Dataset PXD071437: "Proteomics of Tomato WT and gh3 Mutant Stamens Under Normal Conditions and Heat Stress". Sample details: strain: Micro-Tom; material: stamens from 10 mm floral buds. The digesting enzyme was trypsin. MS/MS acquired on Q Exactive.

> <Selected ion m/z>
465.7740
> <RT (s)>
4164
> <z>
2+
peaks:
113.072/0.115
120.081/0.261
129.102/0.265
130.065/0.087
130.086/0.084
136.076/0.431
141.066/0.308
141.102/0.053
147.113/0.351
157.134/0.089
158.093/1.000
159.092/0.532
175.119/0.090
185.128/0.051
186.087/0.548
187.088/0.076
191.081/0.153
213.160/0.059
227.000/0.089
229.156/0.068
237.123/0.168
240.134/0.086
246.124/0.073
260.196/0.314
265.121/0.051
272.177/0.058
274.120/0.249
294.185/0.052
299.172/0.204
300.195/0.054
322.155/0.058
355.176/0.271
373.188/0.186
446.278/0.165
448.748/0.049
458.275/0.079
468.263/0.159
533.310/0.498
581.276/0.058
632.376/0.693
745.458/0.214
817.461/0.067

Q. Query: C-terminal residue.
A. Lysine, symbol K.

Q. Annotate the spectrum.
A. [(158.093, "a(2)"), (632.376, "y(5)"), (186.087, "b(2)"), (159.092, "Imm-W"), (533.310, "y(4)"), (147.113, "y(1)"), (260.196, "y(2)"), (355.176, "int. VSW-H2O"), (129.102, "y(1)-H2O"), (274.120, "int. SW"), (745.458, "y(6)"), (299.172, "b(3)"), (373.188, "int. VSW"), (446.278, "y(3)"), (157.134, "int. AI-CO"), (130.086, "y(1)-NH3"), (246.124, "int. SW-CO"), (213.160, "int. IV"), (185.128, "int. AI")]

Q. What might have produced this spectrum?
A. NAIVSWIK
How sure: high
Alternatives: none close

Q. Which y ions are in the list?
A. y1, y2, y3, y4, y5 and y6.

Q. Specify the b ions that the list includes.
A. b2 and b3.

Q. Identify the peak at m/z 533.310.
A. The ion observed at m/z 533.310 is y(4). It represents the last 4 residues (SWIK), charge 1+.

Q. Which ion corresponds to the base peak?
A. That peak, m/z 158.093, is a(2): the first 2 residues (NA), charge 1+, minus CO.